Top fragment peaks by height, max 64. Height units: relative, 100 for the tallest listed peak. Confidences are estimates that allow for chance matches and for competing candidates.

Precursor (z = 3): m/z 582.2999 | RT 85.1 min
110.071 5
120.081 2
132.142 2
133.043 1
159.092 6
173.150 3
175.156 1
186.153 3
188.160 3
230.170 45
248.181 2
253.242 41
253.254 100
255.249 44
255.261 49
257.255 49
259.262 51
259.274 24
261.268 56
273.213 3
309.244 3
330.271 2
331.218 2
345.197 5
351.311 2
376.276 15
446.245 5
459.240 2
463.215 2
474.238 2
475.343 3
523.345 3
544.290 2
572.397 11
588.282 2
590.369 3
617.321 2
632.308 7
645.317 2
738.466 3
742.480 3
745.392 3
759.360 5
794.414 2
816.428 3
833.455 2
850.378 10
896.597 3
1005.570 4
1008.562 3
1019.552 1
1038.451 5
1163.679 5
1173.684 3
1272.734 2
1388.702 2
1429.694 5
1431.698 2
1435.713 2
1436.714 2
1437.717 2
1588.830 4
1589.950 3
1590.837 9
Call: (tmt)-DGGWNVC(cam)HDVK(tmt)
Confidence: 0.90
Also possible: none
Monoisotopic mass: 1743.8768 Da
Share of listed intensity explained: 14%
Measured neutral mass: 1743.878 Da
Peak assignments: imm(H) (110.071) | imm(C(cam)) (133.043) | imm(W) (159.092) | tag ion (230.170) | b1 (345.197) | y1 (376.276) | b3 (459.240) | y2 (475.343) | y3 (590.369) | a4 (617.321) | b4 (645.317) | b5 (759.360)
Probably co-isolated: (tmt)-TDADLAK(tmt)PVK(tmt)/3 at m/z 582.36, with b2 (446.245) | y3 (572.397) | b4 (632.308) | b5 (745.392) | b6 (816.428) | b7 (1173.684)

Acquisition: The sample originates from Mytilus galloprovincialis. Conditions of this sample: material: oocytes; multiplexed conditions: seawater control, DMSO 1.5 M, ethylene glycol 1.5 M, each cryoprotectant with flash freezing or monitored slow freezing; fraction: 4. The digestion used trypsin. Instrument: LTQ Orbitrap Elite.